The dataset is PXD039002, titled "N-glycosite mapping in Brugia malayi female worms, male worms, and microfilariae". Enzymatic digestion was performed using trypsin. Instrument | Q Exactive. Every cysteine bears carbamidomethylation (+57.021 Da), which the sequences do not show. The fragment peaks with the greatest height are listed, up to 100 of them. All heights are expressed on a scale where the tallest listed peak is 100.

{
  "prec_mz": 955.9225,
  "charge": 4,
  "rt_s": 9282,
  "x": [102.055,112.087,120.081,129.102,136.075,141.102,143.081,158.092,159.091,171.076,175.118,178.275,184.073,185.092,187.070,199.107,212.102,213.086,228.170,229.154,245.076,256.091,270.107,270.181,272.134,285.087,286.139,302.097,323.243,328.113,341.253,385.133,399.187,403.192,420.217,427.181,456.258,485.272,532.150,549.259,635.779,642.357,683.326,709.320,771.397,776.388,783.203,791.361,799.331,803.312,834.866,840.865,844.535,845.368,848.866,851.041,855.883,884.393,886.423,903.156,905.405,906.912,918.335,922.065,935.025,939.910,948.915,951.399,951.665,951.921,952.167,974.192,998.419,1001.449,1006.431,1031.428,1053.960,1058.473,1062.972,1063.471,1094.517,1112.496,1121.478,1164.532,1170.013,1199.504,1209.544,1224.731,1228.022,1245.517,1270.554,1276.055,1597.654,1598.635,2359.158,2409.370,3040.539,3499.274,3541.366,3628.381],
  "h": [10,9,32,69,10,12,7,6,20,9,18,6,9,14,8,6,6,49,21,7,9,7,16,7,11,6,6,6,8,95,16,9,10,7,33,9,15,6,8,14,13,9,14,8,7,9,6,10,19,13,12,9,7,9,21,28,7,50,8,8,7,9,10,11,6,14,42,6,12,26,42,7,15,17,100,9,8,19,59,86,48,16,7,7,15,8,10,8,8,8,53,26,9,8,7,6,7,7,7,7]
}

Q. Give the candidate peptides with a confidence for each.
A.
  VKLWDEDDGPDPDDVLDEGETDRN(+0.98)GNFNLEGSTR	0.98

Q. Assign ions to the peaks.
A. 1006.431 (y18^2), 328.113 (internal DPD), 1063.471 (y19^2 M+1), 1062.972 (y19^2), 1270.554 (b11), 884.393 (y16^2), 213.086 (internal PD), 1094.517 (y10), 948.915 (y17^2), 952.167 (precursor-NH3^4 M+2), 420.217 (y4), 120.081 (imm. F), 851.041 (y23^3), 951.921 (precursor-NH3^4 M+1), 1276.055 (y23^2), 848.866 (b15^2), 228.170 (b2), 159.091 (imm. W), 799.331 (b14^2), 1058.473 (b9), 175.118 (y1), 1001.449 (b8), 341.253 (b3), 1112.496 (y20^2), 270.107 (internal DGP), 1170.013 (y21^2), 939.910 (y17-H2O^2), 549.259 (y5), 185.092 (internal PD-CO), 683.326 (y12^2), 635.779 (b11^2), 951.665 (precursor-NH3^4), 272.134 (internal DR), 791.361 (y14^2), 102.055 (imm. E), 1209.544 (y11), 1597.654 (b14), 776.388 (y7), 642.357 (b5), 245.076 (internal DE), 112.087 (imm. R-NH3), 427.181 (internal PDDV), 385.133 (internal DDGP), 1053.960 (y19-H2O^2), 187.070 (internal EG), 886.423 (b7), 323.243 (b3-H2O), 403.192 (y4-NH3), 855.883 (y15^2), 905.405 (b16^2), 771.397 (b6), 158.092 (y1-NH3), 302.097 (internal DEG)

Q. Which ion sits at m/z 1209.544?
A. m/z 1209.544 is labelled y11, which refers to the last 11 residues (NGNFNLEGSTR), charge 1+.

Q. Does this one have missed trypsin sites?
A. 2 left uncut: after K2 and R23.